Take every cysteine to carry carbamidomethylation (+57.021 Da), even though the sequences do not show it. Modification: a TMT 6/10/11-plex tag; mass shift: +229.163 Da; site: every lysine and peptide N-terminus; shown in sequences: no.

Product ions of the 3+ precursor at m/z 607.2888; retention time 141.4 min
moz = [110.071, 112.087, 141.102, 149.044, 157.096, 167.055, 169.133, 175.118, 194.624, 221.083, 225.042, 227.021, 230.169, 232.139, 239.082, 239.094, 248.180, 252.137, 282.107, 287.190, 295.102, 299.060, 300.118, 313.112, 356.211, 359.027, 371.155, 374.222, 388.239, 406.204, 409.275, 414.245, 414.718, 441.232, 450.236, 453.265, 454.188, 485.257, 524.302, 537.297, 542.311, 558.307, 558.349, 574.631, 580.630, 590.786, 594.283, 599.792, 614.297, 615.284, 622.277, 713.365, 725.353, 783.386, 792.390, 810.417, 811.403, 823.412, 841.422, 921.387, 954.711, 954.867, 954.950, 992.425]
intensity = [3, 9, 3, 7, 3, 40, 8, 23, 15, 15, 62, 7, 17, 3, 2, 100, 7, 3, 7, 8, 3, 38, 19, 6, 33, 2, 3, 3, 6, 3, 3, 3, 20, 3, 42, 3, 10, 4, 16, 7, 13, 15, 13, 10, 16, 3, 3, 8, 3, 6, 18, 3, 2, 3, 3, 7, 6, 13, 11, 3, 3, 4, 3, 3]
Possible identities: {"GS(+79.97)PAPSDAPVEDGRR": 0.98}
Elemental formula: C69[13C]4H120N22[15N]O29P; Precursor error: -1.0 ppm; Share of listed intensity explained: 44%; Bond coverage: 8 of 14; Protein: Methyltransferase type 11 domain-containing protein (CHLRE_08g362700v5, A0A2K3DGL3); Order not fixed by the main ion series: P3-A4, P5-D7, P9-E11, G13-R14
Marked peaks: 112.087 is R-NH3 immonium | 175.118 is y1+ | 194.624 is y3++ | 230.169 is whole tag | 252.137 is y4++ | 282.107 is internal-PSD-H2O | 287.190 is b1+ | 300.118 is internal-PSD | 356.211 is b2-H3PO4+ | 371.155 is internal-APSD | 388.239 is y3+ | 406.204 is y7-NH3++ | 414.718 is y7++ | 441.232 is y8-H2O++ | 450.236 is y8++ | 453.265 is b3-H3PO4+ | 454.188 is b2+ | 485.257 is y4-H2O+ | 524.302 is b4-H3PO4+ | 574.631 is p-H3PO4+++ | 590.786 is y11-H2O++ | 594.283 is a4+ | 599.792 is y11++ | 614.297 is y5-H2O+ | 615.284 is y5-NH3+ | 622.277 is b4+ | 713.365 is y6-H2O+ | 810.417 is y7-H2O+ | 811.403 is y7-NH3+ | 823.412 is b7-H3PO4+ | 921.387 is b7+ | 992.425 is b8+

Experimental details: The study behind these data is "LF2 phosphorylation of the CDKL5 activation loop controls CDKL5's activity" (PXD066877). Species sampled: Chlamydomonas reinhardtii. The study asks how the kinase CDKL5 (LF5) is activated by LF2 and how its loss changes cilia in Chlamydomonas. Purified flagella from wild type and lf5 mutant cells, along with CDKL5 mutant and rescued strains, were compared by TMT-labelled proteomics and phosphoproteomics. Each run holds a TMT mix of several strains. Experimental condition: method: TMT 6-plex, Q Exactive Plus. The digesting enzyme was trypsin. The peptide ions were fragmented by HCD.